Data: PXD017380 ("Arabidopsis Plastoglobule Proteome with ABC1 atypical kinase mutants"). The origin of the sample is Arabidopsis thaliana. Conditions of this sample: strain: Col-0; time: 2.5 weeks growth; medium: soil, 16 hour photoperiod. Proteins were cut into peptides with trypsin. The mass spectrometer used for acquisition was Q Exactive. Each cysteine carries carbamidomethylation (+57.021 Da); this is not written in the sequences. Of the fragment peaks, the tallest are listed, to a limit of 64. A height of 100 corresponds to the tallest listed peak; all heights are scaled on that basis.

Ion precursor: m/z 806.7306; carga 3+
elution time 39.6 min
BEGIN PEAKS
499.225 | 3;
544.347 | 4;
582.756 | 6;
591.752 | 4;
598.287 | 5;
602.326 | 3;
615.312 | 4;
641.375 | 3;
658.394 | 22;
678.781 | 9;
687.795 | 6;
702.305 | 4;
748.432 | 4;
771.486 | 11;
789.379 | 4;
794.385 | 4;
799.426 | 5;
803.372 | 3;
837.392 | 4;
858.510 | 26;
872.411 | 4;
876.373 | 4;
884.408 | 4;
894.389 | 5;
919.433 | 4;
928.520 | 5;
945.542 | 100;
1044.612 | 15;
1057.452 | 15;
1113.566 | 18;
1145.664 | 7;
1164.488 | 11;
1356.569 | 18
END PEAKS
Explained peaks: y(5) (544.347), y(6) +N (658.394), y(7) +L (771.486), y(8) +S (858.510), y(9) +S (945.542), y(10) +V (1044.612), y(11) +T (1145.664), b(8) (894.389), b(9) +Y (1057.452), b(12) 2+ +SET (687.795), y(6)-NH3 (641.375), y(9)-NH3 (928.520), y(20)-H2O 2+ (1113.566), b(8)-H2O (876.373), b(12)-H2O (1356.569), b(12)-H2O 2+ (678.781)
Top candidate: SSP[Oxidation]DAEKYYSETVSSLNNVLAK (very low, 35%); alternatively something unlisted (medium, 65%)
Observed mass: 2417.170 Da